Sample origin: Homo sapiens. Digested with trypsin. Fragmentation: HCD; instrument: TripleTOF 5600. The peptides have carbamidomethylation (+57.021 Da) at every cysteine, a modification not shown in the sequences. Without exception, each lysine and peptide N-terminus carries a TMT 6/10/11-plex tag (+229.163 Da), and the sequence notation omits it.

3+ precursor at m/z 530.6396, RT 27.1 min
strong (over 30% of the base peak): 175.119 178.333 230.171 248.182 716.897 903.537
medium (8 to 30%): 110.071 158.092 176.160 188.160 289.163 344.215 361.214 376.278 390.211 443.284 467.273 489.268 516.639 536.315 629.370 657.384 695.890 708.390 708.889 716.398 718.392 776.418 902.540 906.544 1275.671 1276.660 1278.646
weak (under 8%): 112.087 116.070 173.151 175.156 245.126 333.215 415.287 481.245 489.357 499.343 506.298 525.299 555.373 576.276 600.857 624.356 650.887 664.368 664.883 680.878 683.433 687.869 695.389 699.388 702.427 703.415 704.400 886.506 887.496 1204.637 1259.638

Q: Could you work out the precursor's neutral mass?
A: 1588.897 Da, which is the difference m/z − 1.00728 multiplied by 3.

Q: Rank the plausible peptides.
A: NVVDKGEGASR, probability 0.99

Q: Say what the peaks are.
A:
112.09  R-NH3 immonium
158.09  y1-NH3
175.12  y1
230.17  cleaved tag
245.13  y2-NH3
344.22  b1
390.21  y4
415.29  a2
443.28  b2
467.27  y7++
576.28  y6
600.86  b7++
629.37  b8++
657.38  b4
664.88  b9++
699.39  b10-H2O++

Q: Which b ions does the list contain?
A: b1, b2, b4, b7, b8 and b9.

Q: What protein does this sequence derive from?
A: Tensin-1 (TNS1, Q9HBL0), residues 86 to 96.

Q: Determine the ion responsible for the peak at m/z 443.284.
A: m/z 443.284, ion b2, the first 2 residues (NV), charge 1+.

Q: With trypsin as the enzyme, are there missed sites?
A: 1, after K5.